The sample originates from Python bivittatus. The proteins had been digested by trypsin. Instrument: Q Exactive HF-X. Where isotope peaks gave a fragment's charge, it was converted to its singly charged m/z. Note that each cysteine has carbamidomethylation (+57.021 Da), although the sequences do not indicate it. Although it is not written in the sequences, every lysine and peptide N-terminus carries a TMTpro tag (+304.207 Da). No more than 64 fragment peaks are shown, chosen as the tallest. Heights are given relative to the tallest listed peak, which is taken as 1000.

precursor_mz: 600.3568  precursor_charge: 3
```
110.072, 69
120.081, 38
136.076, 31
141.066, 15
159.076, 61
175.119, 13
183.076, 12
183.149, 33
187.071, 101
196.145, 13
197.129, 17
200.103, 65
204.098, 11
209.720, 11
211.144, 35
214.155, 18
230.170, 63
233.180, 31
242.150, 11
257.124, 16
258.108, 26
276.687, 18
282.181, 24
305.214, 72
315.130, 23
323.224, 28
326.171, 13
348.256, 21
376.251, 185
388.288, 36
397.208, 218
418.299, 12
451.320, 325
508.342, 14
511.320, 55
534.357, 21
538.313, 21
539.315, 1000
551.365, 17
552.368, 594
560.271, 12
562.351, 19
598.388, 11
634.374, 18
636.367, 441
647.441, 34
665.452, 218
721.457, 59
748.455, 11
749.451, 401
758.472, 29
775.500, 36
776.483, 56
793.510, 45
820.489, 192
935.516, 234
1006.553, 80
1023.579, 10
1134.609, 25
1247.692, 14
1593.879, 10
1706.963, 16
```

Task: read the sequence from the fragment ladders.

The precursor sits at m/z 600.3568 with charge 3+, so the neutral mass is 1798.049 Da.

Beginning at water plus a proton (19.018), read the y ions from the C-terminus:
y1 451.320: +432.302 = K(+304.21)
y2 552.368: +101.048 = T
y3 665.452: +113.084 = L/I
y4 793.510: +128.058 = Q
Between the last y ion and the whole peptide (MH+): 1005.55 = an unassigned stretch

For the b series, read from the N-terminus and start from a proton (1.007):
b1 376.251: +375.244 = A with the terminal +304.21
b2 539.315: +163.064 = Y
b3 636.367: +97.052 = P
b4 749.451: +113.084 = L/I
b5 820.489: +71.038 = A
b6 935.516: +115.027 = D
b7 1006.553: +71.037 = A
b8 1134.609: +128.056 = Q
b9 1247.692: +113.083 = L/I
Remaining mass between the last b ion and MH+ - H2O: 533.35 = a gap that could be K(+304.21) + T

Sequence matched: AYPLADAQLTK (theoretical mass 1798.049 Da). The ladders do not distinguish L from I.

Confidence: 99%
Peak assignments: 136.076 -> Y immonium | 159.076 -> int. AD-CO | 183.149 -> int. PL-CO | 187.071 -> int. AD | 200.103 -> int. AQ | 211.144 -> int. PL | 214.155 -> int. QL-CO | 242.150 -> int. QL | 258.108 -> int. ADA | 276.687 -> y2++ | 282.181 -> int. PLA | 305.214 -> cleaved tag | 315.130 -> int. DAQ | 348.256 -> a1 | 376.251 -> b1 | 397.208 -> int. PLAD | 451.320 -> y1 | 511.320 -> a2 | 534.357 -> y2-H2O | 539.315 -> b2 | 552.368 -> y2 | 636.367 -> b3 | 647.441 -> y3-H2O | 665.452 -> y3 | 721.457 -> a4 | 749.451 -> b4 | 775.500 -> y4-H2O | 776.483 -> y4-NH3 | 793.510 -> y4 | 820.489 -> b5 | 935.516 -> b6 | 1006.553 -> b7 | 1134.609 -> b8 | 1247.692 -> b9